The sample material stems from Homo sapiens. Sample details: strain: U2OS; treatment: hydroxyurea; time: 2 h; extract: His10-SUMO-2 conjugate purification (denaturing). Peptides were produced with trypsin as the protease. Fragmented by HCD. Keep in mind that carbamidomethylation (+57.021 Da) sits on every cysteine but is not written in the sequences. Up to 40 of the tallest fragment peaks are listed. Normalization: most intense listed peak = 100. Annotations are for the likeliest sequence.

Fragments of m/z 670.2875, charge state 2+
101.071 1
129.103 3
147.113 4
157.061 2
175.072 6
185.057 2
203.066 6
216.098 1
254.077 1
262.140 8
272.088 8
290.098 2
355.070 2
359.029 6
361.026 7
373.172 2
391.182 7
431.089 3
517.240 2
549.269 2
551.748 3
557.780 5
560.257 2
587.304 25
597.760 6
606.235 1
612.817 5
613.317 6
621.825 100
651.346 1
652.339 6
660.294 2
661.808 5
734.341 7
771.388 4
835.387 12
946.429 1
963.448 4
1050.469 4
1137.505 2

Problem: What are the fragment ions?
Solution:
147.113 y1
262.140 y2
391.182 y3
587.304 y5
734.341 y6
835.387 y7
963.448 y8
1050.469 y9
1137.505 y10
203.066 b2
290.098 b3
606.235 b6
129.103 y1-H2O
373.172 y3-H2O
771.388 y7-CH4SO
560.257 y10-H2O^2
185.057 b2-H2O
272.088 b3-H2O
175.072 a2
101.071 imm Q

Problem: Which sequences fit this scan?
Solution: DSSSQTM[Oxidation]PVEDK (99%)

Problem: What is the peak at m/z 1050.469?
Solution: The ion y9 gives the peak at m/z 1050.469; it corresponds to the last 9 residues (SQTMPVEDK), charge 1+.

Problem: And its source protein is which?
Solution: Cip1-interacting zinc finger protein (CIZ1, Q9ULV3), residues 197 to 208.

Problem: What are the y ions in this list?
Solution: y1, y2, y3, y5, y6, y7, y8, y9 and y10.

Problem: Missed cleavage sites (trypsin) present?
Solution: No.